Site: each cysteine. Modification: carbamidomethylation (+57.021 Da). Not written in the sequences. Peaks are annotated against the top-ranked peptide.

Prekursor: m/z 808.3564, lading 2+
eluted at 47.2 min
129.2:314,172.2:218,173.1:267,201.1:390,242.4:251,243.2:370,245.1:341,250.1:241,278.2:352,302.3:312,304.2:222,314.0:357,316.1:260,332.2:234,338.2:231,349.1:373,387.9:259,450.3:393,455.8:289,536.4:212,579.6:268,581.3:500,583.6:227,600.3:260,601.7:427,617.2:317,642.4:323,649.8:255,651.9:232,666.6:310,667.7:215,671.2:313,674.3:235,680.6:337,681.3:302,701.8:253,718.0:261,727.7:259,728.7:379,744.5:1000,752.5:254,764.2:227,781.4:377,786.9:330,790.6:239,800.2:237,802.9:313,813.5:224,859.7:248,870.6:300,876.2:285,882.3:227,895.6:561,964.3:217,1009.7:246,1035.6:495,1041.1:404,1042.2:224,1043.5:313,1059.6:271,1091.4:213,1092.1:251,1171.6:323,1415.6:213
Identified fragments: y1-H2O at 129.2, a2 at 173.1, b2 at 201.1, y2 at 278.2, b3 at 316.1, y3-NH3 at 332.2, y3 at 349.1, y4 at 450.3, y5 at 581.3, y6 at 680.6, y7 at 781.4, y8 at 895.6, b9 at 1035.6, y10 at 1171.6, y12 at 1415.6
Potential peptides:
1) ISDEEM[Oxidation]NTVMTAMK, probability 0.99
Mods: oxidation on M6
Precursor error: +2.7 ppm
Share of listed intensity explained: 28%
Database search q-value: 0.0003
Neutral mass: 1614.698 Da
Stretches of unproven order: I1-S2, E5-M6, M13-K14

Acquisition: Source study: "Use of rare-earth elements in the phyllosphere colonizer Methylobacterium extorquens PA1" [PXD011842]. Organism of origin: Methylorubrum extorquens PA1. Conditions of this sample: strain: PA1; material: bacterial cells. Digested with trypsin. Fragmentation by HCD; spectra measured on Orbitrap Fusion. Low-resolution MS/MS; allow 0.5 m/z on fragment masses.